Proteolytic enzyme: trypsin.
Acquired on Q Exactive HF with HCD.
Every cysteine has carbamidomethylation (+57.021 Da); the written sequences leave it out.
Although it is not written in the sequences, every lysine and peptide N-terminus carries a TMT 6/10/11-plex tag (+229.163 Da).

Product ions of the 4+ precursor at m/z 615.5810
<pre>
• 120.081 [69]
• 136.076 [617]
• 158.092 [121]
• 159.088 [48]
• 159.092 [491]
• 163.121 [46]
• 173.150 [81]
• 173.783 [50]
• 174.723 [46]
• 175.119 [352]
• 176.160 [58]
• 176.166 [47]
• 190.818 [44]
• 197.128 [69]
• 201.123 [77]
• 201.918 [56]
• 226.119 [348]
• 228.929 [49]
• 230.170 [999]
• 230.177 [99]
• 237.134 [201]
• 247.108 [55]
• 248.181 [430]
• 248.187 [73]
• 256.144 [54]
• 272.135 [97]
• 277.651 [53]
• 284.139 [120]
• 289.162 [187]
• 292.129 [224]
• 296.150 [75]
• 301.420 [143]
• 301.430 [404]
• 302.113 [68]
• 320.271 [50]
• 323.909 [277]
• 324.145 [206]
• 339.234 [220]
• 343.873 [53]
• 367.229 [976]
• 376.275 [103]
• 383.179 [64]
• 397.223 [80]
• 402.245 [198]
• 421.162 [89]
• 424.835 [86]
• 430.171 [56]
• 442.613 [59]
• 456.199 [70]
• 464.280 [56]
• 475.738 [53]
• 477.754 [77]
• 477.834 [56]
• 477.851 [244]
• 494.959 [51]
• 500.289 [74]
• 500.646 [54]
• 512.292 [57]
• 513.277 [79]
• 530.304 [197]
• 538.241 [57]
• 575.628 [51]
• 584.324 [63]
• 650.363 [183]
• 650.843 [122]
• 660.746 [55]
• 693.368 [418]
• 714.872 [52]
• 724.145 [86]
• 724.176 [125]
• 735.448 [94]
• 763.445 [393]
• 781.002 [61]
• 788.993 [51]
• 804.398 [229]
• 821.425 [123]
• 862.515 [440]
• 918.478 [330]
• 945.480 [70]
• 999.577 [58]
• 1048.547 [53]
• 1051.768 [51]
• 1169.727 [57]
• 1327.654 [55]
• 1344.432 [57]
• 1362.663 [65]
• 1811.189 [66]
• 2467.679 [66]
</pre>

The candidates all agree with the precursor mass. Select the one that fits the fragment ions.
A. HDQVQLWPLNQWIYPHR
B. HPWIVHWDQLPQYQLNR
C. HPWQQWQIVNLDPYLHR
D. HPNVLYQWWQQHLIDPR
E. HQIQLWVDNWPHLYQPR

B, which is HPWIVHWDQLPQYQLNR.

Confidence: 0.99
Ions assigned:
136.076  Y immonium
158.092  y1-NH3
159.092  W immonium
175.119  y1
226.119  internal PQ
230.170  cleaved tag
237.134  internal VH
256.144  internal PW-CO
272.135  y2-NH3
284.139  internal PW
289.162  y2
292.129  internal QY
296.150  internal HW-CO
302.113  internal WD
324.145  internal HW
339.234  a1
367.229  b1
397.223  internal PWI
402.245  y3
430.171  internal WDQ
464.280  b2
500.289  b6++
512.292  y4-H2O
513.277  y4-NH3
530.304  y4
538.241  internal VHWD
584.324  b7-H2O++
650.363  b3
650.843  b8++
693.368  y5
714.872  b9++
735.448  a4
763.445  b4
804.398  y6-NH3
821.425  y6
862.515  b5
918.478  y7
999.577  b6